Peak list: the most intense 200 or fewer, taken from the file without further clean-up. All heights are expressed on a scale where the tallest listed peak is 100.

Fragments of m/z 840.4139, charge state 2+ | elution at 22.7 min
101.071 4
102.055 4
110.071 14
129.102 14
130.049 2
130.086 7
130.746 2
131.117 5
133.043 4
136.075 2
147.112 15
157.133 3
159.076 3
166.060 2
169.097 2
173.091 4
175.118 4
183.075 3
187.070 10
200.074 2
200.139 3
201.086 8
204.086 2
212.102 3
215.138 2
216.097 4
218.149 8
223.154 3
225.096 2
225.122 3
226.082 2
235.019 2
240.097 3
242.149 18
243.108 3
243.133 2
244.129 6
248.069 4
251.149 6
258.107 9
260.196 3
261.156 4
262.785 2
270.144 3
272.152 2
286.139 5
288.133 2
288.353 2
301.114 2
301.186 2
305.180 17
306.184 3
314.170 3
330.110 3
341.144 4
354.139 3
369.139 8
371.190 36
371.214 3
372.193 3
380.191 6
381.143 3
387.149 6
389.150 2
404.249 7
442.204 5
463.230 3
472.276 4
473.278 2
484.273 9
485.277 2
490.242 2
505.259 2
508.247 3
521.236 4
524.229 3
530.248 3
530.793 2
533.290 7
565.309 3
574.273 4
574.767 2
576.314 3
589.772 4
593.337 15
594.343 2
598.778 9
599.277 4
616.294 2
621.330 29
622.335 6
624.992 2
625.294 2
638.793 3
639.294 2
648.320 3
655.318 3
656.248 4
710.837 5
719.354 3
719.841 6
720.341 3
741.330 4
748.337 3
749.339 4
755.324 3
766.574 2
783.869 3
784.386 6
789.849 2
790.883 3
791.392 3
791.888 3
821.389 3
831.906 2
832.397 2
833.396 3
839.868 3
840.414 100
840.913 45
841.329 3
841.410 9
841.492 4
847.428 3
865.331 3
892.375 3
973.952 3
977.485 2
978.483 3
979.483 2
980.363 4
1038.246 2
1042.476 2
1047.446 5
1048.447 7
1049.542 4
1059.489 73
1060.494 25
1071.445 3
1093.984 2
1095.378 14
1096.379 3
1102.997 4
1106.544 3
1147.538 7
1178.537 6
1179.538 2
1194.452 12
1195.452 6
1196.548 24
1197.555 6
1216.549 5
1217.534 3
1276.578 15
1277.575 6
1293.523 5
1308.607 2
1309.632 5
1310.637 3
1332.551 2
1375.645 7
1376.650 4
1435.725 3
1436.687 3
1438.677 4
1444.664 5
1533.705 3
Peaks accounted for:
imm. Q 101.071
imm. E 102.055
imm. H 110.071
y1-H2O 129.102
y1-NH3 130.086
y1 147.112
int. SA 159.076
int. AD 187.070
y2-H2O 200.139
int. EI-CO 215.138
y2 218.149
int. IH-CO 223.154
b2-NH3 225.122
int. QE-H2O 240.097
b2 242.149
int. EI 243.133
int. IH 251.149
int. QE 258.107
int. NAD 301.114
y3 305.180
y3 isotope 306.184
int. PEN 341.144
b3 371.190
b3 isotope 372.193
int. EIH 380.191
y4 404.249
b4 484.273
b4 isotope 485.277
b9-NH3++ 508.247
y10++ 530.248
y5 533.290
b10++ 574.273
y11-H2O++ 589.772
a5 593.337
a5 isotope 594.343
y11++ 598.778
y11++ isotope 599.277
b5 621.330
b5 isotope 622.335
b11++ 638.793
b11++ isotope 639.294
y6 648.320
y12++ 655.318
int. PENADE 656.248
y13-H2O++ 710.837
y7 719.354
y13++ 719.841
y13++ isotope 720.341
y14++ 783.869
prec-NH3++ 831.906
y8 833.396
prec++ 840.414
prec++ isotope 840.913
prec++ 2nd isotope 841.410
b7 847.428
y10 1059.489
y10 isotope 1060.494
b10 1147.538
y11-H2O 1178.537
y11-H2O isotope 1179.538
y11 1196.548
y11 isotope 1197.555
b11 1276.578
b11 isotope 1277.575
y12 1309.632
y12 isotope 1310.637
b12 1375.645
b12 isotope 1376.650
y13 1438.677
b13-H2O 1444.664
b14 1533.705
Possible identities:
1. LQEIHPENADEVSAK 0.99
Modified residues: none
Formula: C71H114N20O27
Precursor error: -1.8 ppm
Matched intensity: 68%
Bonds covered: 13 of 14
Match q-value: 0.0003
Source protein: Spectrin alpha chain, non-erythrocytic 1-like (LOC116308157, A0A6P8J9G7)
Position in protein: 324-338
Observed mass: 1678.813 Da

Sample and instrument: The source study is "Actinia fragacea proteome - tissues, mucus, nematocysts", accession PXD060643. Organism(s): Actinia fragacea. Experimental condition: extract: SDT buffer protein extract, trypsin digest. Peptides were produced with trypsin as the protease. Data acquired on Q Exactive HF.